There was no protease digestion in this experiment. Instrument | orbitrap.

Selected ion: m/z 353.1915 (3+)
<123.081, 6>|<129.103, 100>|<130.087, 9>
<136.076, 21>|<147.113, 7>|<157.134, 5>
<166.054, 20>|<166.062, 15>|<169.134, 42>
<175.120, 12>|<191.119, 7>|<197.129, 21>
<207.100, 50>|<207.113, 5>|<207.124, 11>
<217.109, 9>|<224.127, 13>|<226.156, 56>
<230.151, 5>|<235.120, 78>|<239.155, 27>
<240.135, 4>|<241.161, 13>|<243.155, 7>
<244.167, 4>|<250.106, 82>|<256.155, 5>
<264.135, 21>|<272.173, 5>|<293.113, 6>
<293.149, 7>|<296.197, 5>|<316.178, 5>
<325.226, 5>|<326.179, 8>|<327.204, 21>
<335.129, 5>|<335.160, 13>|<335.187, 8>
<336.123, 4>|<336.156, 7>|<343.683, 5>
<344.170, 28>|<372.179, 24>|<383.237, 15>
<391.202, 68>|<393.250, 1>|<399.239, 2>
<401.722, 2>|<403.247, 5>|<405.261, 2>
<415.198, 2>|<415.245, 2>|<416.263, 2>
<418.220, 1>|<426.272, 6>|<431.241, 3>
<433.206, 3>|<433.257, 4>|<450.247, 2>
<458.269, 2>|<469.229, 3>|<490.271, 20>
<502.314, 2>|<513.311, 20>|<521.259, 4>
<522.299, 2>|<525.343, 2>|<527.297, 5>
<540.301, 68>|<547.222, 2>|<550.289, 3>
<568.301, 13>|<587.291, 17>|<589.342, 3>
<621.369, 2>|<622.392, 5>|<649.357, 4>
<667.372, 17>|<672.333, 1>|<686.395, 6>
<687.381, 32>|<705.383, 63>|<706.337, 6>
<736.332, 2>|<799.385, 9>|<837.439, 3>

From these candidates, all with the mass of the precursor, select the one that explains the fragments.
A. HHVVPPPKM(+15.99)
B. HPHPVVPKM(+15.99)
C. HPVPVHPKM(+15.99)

Choose B, HPHPVVPKM(+15.99). How many b and y ions match? 3 for A, 10 for B and 5 for C.

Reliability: 99%
Fragment assignments:
166.054 y1
391.202 y3
490.271 y4
589.342 y5
686.395 y6
235.120 b2
372.179 b3
469.229 b4
568.301 b5
667.372 b6
230.151 y2-CH4SO
327.204 y3-CH4SO
426.272 y4-CH4SO
525.343 y5-CH4SO
622.392 y6-CH4SO
335.187 y6-NH3++
217.109 b2-H2O
550.289 b5-H2O
649.357 b6-H2O
207.124 a2
296.197 internal PVV
325.226 internal VPK
393.250 internal PVVP
431.241 internal PHPV
433.257 internal HPVV